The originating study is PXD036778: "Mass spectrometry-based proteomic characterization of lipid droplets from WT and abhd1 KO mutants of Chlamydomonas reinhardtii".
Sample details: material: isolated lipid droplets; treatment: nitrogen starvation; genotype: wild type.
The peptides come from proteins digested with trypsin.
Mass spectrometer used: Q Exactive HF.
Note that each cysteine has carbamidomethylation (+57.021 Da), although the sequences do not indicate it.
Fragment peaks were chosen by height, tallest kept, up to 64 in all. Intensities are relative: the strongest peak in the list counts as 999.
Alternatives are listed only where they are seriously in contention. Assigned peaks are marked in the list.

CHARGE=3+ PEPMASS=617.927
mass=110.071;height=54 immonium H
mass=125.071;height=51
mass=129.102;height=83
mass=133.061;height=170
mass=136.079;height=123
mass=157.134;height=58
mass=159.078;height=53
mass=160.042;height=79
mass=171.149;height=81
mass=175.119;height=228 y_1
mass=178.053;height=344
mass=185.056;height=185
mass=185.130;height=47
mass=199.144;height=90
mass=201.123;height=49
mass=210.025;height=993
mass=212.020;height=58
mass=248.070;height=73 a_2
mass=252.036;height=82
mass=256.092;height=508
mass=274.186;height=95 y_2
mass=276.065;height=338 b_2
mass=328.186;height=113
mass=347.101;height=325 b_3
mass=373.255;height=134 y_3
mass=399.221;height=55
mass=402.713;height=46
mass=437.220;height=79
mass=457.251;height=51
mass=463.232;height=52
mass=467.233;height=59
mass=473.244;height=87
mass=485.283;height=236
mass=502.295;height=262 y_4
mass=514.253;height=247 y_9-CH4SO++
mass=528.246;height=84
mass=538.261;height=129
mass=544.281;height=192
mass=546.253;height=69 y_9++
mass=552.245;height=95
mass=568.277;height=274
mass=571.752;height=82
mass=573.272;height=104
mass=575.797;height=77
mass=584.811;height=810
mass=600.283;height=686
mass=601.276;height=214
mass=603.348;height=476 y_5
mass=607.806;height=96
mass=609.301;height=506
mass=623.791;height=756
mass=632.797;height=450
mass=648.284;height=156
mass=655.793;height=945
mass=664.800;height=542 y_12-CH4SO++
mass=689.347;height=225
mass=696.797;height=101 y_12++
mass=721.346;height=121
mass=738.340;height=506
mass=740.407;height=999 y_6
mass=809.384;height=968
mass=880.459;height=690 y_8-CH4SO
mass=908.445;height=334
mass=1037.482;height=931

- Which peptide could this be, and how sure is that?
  {"DCAIEGDM[+15.9949]GM[+15.9949]HTEVVR": 0.99}

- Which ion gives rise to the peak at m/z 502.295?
  The annotation at m/z 502.295 is y_4, which stands for the last 4 residues (EVVR), charge 1+.

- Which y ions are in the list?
  y1, y2, y3, y4, y5, y6, y9 and y12.

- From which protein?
  Cytochrome c oxidase subunit 3 (cox3, Q9FV97), residues 188 to 203.

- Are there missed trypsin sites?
  No.